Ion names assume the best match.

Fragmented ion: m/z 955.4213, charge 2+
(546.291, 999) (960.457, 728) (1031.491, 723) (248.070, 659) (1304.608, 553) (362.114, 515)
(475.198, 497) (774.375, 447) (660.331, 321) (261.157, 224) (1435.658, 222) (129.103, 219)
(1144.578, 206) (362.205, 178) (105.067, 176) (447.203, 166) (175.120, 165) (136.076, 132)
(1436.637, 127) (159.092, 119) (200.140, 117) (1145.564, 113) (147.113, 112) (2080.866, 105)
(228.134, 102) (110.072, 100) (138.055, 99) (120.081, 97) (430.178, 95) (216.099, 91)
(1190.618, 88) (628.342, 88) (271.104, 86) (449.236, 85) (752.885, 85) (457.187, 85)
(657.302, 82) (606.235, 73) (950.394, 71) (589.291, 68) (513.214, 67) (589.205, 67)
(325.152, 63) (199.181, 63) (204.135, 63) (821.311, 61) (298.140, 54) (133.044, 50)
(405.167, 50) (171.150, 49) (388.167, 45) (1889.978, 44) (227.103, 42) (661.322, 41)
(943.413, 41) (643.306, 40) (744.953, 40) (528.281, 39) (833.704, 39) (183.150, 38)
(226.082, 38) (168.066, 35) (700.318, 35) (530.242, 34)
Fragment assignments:
y1-H2O+: 129.10
Imm-C(cam): 133.04
y1+: 147.11
Imm-W: 159.09
int NL-CO: 200.14
y2+: 204.14
int TGG: 216.10
int NL: 228.13
b2+: 248.07
y3+: 261.16
b3+: 362.11
y4+: 362.21
int C(cam)NL: 388.17
int LMC(cam): 405.17
a4+: 447.20
y5+: 449.24
b4-H2O+: 457.19
b4+: 475.20
y6-H2O+: 528.28
y6+: 546.29
b5+: 606.24
y7-NH3+: 643.31
y7+: 660.33
y8+: 774.38
b8+: 950.39
y9+: 960.46
y10+: 1031.49
y11+: 1144.58
y12+: 1304.61
y13+: 1435.66
Likeliest peptide: SC(cam)NLMC(cam)LAWNNPSTGGK
Confidence: very strong
Also possible: -
Mods: carbamidomethylation on C2 and carbamidomethylation on C6; Chemical formula: C78H124N24O26S3; Calculated mass: 1908.8281 Da; Mass error: -0.0 ppm; Intensity explained: 75%; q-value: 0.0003; Protein match: Clathrin heavy chain (Tb10.70.0830, Q38B01); Position in protein: 216-232; Taxon: Trypanosoma brucei; Precursor neutral mass: 1908.828 Da

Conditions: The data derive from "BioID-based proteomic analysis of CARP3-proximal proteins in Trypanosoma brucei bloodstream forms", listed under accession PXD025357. The sample is from Trypanosoma brucei. Recorded for this sample: material: cells; time: bloodstream form. Enzyme used for proteolysis: trypsin. Source instrument: Q Exactive. The software merged each recognised isotope cluster into one peak at charge 1.